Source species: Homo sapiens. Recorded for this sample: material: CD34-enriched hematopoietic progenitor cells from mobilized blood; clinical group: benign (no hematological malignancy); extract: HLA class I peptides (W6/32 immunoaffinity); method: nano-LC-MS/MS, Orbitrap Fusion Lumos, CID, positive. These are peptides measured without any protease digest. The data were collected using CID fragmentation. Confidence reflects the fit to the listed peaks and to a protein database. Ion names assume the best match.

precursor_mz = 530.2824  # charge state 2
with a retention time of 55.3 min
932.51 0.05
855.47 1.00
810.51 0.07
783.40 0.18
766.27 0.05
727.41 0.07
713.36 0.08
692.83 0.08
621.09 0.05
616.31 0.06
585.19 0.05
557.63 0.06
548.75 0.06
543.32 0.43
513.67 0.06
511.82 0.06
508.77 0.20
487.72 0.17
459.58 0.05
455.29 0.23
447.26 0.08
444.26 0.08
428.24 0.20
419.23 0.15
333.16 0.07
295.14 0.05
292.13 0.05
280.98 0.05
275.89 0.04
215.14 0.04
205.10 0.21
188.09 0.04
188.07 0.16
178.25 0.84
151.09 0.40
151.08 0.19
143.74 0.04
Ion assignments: 205.10 y1 +W, 333.16 y2 +Q, 616.31 y5 +VPS, 444.26 b4, 543.32 b5 +V, 727.41 b7 +PS, 855.47 b8 +Q, 428.24 b8++, 419.23 b8-H2O++
Best hit: SSLRVPSQW, secure
PTMs: none; Monoisotopic mass: 1058.5509 Da; Mass error: -0.6 ppm; Backbone bonds with an ion: 4 of 8; Organism: Homo sapiens; Neutral mass: 1058.550 Da; Stretches of unproven order: S1-R4, P6-S7